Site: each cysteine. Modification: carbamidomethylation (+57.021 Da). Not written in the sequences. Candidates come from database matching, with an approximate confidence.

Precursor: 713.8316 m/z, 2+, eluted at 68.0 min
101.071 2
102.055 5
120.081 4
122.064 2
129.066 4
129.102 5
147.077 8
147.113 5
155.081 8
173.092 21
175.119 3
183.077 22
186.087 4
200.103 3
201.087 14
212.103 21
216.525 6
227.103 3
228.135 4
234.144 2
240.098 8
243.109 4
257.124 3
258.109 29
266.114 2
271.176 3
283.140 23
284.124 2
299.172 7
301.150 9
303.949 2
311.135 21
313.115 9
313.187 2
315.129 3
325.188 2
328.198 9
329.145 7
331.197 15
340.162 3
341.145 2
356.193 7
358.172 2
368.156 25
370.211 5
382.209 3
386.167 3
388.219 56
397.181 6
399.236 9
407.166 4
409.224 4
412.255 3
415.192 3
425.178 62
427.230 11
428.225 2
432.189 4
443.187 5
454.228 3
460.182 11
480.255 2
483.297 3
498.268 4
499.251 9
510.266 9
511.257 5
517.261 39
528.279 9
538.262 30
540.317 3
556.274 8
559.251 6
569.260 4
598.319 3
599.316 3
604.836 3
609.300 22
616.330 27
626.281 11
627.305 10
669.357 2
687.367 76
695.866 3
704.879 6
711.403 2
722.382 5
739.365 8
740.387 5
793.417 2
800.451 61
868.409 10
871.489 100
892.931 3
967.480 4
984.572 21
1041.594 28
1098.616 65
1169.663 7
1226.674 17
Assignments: 175.119: y1+ +R; 569.260: y4+ +PCH; 626.281: y5+ +G; 739.365: y6+ +L; 868.409: y7+ +E; 967.480: y8+ +V; 313.115: b4+; 460.182: b5+ +F; 559.251: b6+ +V; 432.189: a5+; 102.055: immonium E; 120.081: immonium F
Matches:
- TN[-17.0265]GGFVELGPCHR, possible, 40%
Observed mass: 1425.649 Da

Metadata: Source species: Mus musculus. Sample details: genotype: wild type; health: healthy. The proteins had been digested by trypsin. Spectra were acquired by HCD fragmentation; the instrument was Q Exactive HF-X.